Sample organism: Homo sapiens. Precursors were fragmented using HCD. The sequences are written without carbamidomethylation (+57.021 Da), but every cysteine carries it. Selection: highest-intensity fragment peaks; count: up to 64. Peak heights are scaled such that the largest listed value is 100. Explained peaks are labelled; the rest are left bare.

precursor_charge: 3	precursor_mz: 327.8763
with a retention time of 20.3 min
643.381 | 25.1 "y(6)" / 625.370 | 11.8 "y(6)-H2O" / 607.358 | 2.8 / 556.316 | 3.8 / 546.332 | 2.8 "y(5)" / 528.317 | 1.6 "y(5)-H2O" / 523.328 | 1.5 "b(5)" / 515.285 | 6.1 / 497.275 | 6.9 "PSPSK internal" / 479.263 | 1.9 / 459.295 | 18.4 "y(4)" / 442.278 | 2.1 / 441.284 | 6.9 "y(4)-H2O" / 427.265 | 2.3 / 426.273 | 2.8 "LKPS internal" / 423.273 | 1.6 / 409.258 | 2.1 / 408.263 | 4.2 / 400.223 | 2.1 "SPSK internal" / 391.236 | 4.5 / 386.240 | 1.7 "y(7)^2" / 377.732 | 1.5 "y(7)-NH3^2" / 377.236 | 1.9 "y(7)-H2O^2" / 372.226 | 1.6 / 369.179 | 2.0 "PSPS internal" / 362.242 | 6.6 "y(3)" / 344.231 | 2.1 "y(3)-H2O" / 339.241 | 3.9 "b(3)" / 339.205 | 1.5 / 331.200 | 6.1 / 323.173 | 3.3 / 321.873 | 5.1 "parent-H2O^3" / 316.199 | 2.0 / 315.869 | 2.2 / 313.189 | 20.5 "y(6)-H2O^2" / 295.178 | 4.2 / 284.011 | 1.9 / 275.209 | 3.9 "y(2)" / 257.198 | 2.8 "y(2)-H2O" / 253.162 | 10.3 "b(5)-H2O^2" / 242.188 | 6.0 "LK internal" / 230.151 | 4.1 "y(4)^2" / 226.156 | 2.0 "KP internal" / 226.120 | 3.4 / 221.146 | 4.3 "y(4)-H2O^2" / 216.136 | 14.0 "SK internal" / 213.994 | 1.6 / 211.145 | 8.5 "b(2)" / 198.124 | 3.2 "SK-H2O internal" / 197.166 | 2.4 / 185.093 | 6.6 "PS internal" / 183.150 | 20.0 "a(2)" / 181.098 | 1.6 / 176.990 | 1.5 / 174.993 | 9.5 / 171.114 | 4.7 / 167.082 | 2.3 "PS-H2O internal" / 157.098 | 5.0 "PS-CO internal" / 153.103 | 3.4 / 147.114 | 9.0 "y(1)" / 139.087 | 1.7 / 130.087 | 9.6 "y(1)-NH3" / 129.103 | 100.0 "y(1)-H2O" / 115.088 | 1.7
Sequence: PLKPSPSKK
Match confidence: 99%
Mods: none
Molecular formula: C45H80N12O12
Theoretical neutral mass: 980.6019 Da
Precursor error: +5.3 ppm
Order not shown by the fragments: P1-L2